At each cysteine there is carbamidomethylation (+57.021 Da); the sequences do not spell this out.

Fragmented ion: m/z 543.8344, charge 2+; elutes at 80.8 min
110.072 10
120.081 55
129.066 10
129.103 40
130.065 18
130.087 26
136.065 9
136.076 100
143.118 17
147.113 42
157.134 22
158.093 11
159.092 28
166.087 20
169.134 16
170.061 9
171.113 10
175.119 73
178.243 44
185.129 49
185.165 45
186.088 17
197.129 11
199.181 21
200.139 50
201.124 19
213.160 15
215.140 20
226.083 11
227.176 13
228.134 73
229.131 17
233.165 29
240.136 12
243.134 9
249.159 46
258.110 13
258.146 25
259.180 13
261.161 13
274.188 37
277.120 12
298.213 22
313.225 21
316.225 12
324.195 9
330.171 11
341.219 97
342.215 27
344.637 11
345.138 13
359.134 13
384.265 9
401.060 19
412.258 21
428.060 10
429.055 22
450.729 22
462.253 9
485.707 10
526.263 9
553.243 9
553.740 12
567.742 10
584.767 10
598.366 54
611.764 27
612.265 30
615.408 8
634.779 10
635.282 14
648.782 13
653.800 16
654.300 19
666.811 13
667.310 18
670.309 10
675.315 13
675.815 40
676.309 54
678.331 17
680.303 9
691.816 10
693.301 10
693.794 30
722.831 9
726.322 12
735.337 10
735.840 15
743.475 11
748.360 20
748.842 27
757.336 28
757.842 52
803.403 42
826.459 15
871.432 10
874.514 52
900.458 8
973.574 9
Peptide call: LVMQELLLK
Reliability: good
Other contenders: none found
Modified residues: none
Elemental formula: C50H91N11O13S
Monoisotopic mass: 1085.6519 Da
Precursor mass error: +2.2 ppm
Peak labels: 147.113 [y(1)] | 615.408 [y(5)] | 743.475 [y(6)] | 874.514 [y(7)] | 973.574 [y(8)] | 213.160 [b(2)] | 129.103 [y(1)-18] | 130.087 [y(1)-17] | 185.165 [a(2)]

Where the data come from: The sample under study is from Moorella thermoacetica ATCC 39073. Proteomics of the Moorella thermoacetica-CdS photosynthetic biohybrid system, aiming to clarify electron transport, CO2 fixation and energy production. The sample: strain: ATCC 39073. The protease used was trypsin. Instrument: Orbitrap Fusion Lumos, HCD.